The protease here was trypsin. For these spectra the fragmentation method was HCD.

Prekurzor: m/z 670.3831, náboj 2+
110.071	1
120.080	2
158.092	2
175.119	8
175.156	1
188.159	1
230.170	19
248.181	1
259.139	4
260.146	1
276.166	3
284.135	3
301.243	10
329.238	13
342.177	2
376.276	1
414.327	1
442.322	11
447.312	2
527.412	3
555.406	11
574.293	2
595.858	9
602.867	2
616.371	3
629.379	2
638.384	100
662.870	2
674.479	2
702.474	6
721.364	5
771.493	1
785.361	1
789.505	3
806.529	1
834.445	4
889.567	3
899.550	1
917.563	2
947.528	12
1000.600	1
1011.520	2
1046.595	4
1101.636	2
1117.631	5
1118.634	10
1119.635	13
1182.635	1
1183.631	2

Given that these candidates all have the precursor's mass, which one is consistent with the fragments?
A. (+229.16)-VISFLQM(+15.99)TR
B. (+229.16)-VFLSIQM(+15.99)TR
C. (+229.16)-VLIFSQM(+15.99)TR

Best fit: C
How many b and y ions does each candidate match? 7 for A, 6 for B and 10 for C.

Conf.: 0.99
Fragment assignments:
immonium F 120.080
y1-NH3 158.092
y1 175.119
whole tag 230.170
y2-NH3 259.139
y2 276.166
a1 301.243
b1 329.238
a2 414.327
b2 442.322
a3 527.412
b3 555.406
y5-CH4SO 574.293
precursor-CH4SO 2+ 638.384
a4 674.479
b4 702.474
y6-CH4SO 721.364
b5-H2O 771.493
y6 785.361
b5 789.505
y7-CH4SO 834.445
a6 889.567
b6-H2O 899.550
b6 917.563
y8-CH4SO 947.528
b7-CH4SO 1000.600
y8 1011.520
b7-H2O 1046.595